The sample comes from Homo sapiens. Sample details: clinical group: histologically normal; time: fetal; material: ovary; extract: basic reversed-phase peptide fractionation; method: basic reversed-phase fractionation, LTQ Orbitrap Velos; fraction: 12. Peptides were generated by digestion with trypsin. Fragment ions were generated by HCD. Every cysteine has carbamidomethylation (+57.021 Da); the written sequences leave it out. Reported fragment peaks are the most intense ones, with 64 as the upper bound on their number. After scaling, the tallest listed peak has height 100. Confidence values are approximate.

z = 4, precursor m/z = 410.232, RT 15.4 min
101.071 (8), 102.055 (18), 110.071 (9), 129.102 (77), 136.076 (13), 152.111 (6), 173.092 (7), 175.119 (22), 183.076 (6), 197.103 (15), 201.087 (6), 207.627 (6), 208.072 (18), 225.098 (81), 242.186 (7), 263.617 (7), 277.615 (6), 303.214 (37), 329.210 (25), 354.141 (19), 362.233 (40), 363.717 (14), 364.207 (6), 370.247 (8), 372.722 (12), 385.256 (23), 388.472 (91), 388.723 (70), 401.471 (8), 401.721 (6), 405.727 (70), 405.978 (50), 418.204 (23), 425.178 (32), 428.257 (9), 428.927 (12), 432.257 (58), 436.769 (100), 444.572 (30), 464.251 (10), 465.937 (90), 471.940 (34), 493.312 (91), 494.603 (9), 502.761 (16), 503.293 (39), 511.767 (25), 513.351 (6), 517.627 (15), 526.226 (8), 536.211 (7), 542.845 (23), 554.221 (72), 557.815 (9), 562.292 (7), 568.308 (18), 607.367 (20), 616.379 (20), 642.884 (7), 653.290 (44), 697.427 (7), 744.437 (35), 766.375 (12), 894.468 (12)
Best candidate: SHEAEVLKQLAEKR - secure, 99%
Formula: C70H120N22O23
Calculated monoisotopic mass: 1636.8897 Da
Explained intensity: 80%
From protein: Stathmin (STMN1, P16949)
Position in protein: 63-76
Taxon: Homo sapiens
Neutral mass: 1636.899 Da
Peak assignments:
101.071 8 immonium Q
102.055 18 immonium E
110.071 9 immonium H
129.102 77 none
136.076 13 none
152.111 6 y2^2
173.092 7 int EA-CO
175.119 22 y1
183.076 6 int EA-H2O
197.103 15 a2
201.087 6 int EA
207.627 6 y3-H2O^2
208.072 18 none
225.098 81 b2
242.186 7 int LK
263.617 7 none
277.615 6 b5^2
303.214 37 y2
329.210 25 y8^3
354.141 19 b3
362.233 40 y9^3
363.717 14 y6-H2O^2
364.207 6 y6-NH3^2
370.247 8 int LKQ
372.722 12 y6^2
385.256 23 none
388.472 91 y13^4
388.723 70 y13^4+i
401.471 8 none
401.721 6 none
405.727 70 prec-H2O^4
405.978 50 prec-NH3^4
418.204 23 none
425.178 32 b4
428.257 9 y7-NH3^2
428.927 12 y11^3
432.257 58 y3
436.769 100 y7^2
444.572 30 none
464.251 10 none
465.937 90 none
471.940 34 y12^3
493.312 91 y8^2
494.603 9 none
502.761 16 b9-H2O^2
503.293 39 y4
511.767 25 b9^2
513.351 6 none
517.627 15 y13^3
526.226 8 a5
536.211 7 b5-H2O
542.845 23 y9^2
554.221 72 b5
557.815 9 none
562.292 7 none
568.308 18 b10^2
607.367 20 y10^2
616.379 20 y5
642.884 7 y11^2
653.290 44 b6
697.427 7 none
744.437 35 y6
766.375 12 b7
894.468 12 b8